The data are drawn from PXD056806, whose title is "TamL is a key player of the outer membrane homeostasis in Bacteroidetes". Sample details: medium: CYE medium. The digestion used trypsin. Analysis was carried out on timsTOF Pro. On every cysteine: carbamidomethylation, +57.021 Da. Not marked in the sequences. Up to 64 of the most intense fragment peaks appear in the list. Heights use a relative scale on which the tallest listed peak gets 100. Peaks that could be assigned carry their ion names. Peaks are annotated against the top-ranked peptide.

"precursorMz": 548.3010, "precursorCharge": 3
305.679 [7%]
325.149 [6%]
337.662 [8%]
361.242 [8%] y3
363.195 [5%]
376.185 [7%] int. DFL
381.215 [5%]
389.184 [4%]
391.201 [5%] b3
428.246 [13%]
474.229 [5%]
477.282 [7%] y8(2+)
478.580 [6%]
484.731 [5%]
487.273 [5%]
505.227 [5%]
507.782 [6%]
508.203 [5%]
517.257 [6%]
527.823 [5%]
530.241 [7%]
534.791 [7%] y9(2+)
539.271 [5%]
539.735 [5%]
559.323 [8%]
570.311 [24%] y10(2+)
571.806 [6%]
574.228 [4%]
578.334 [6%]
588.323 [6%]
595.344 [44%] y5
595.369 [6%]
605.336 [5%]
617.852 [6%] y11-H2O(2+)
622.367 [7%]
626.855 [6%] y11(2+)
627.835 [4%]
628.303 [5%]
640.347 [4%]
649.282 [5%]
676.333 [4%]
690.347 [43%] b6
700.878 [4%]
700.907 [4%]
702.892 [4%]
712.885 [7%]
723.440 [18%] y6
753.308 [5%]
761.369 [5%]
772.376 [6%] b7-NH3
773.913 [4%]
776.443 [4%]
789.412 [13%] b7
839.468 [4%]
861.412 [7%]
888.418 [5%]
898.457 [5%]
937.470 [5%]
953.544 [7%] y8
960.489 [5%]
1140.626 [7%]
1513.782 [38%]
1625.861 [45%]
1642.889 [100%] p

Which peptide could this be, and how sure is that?
KDFLADVMKYATIK
ID confidence: high, 99%

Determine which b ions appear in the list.
b3, b6 and b7.

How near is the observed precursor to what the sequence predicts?
m/z (calc) = 548.3006; error = +0.7 ppm.

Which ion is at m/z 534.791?
The signal at m/z 534.791 corresponds to y9(2+), namely the last 9 residues (DVMKYATIK), charge 2+.